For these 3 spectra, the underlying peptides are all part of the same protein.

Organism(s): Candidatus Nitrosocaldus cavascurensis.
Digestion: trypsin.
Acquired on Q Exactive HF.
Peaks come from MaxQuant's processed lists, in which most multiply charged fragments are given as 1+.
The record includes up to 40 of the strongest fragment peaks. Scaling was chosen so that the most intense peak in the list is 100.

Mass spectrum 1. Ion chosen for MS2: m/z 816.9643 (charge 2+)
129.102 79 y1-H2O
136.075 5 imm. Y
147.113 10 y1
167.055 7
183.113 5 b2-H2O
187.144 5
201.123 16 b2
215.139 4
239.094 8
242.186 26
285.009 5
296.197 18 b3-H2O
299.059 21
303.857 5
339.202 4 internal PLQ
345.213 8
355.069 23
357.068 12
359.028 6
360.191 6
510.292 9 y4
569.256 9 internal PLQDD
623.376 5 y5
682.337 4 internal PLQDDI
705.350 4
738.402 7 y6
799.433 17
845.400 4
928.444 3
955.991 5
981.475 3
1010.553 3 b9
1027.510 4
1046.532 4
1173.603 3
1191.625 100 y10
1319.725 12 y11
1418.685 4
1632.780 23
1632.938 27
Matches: {"VTLKPLQDDIYTVK": 0.99}

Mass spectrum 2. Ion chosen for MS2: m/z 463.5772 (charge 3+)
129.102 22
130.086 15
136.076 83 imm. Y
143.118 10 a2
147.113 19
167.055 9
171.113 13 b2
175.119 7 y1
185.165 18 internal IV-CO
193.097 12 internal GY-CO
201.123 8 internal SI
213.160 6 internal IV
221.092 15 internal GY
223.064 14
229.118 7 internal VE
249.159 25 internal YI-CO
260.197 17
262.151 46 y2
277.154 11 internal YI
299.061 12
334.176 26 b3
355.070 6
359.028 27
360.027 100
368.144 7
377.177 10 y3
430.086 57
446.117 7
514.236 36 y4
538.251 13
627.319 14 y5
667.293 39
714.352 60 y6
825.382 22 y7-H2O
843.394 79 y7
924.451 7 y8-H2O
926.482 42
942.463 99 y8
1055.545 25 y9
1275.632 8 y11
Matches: {"LGYIVESIHDSR": 0.99}

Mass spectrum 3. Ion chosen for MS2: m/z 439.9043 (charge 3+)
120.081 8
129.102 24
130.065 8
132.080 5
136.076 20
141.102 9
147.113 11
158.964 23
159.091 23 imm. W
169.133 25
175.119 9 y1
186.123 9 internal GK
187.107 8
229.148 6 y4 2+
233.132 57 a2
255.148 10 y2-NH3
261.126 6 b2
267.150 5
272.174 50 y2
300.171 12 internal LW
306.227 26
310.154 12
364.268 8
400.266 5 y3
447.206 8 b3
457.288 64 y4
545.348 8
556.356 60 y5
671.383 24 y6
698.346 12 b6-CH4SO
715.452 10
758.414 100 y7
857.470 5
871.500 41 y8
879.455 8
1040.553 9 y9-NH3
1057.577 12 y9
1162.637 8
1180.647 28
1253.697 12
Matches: {"M(+15.99)LWISDVGKPR": 0.99}

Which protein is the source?
Putative Copper resistance D domain protein (NCAV_1576, A0A2K5ASY5).

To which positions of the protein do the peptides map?
VTLKPLQDDIYTVK (93-106), LGYIVESIHDSR (178-189), MLWISDVGKPR (603-613).

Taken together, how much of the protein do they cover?
37 of its 940 residues (4%).